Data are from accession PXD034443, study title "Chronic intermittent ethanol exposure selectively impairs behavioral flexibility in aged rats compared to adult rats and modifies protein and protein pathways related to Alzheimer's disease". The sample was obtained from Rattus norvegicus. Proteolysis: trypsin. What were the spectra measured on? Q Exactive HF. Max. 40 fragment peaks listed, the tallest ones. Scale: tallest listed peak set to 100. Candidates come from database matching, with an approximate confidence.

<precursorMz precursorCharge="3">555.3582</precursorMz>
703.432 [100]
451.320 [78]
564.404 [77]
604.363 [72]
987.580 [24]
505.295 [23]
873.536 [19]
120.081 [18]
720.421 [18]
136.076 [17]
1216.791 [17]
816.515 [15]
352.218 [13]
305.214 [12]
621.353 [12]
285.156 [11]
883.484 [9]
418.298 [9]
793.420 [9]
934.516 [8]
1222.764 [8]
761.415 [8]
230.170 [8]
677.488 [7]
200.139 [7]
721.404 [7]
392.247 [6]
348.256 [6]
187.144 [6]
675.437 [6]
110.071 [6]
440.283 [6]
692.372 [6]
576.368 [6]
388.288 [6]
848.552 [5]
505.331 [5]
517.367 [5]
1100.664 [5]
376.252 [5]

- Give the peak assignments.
  285.16 internal-LGN | 305.21 whole tag | 348.26 a1 | 376.25 b1 | 451.32 y1 | 505.30 b2 | 564.40 y2 | 576.37 a3 | 604.36 b3 | 675.44 a4 | 677.49 y3 | 703.43 b4 | 816.52 b5 | 848.55 y5 | 873.54 b6 | 987.58 b7 | 1100.66 b8

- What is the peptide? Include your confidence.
  [TMTpro]-AEVVLGNIIK[TMTpro]
Chance of being right: 99%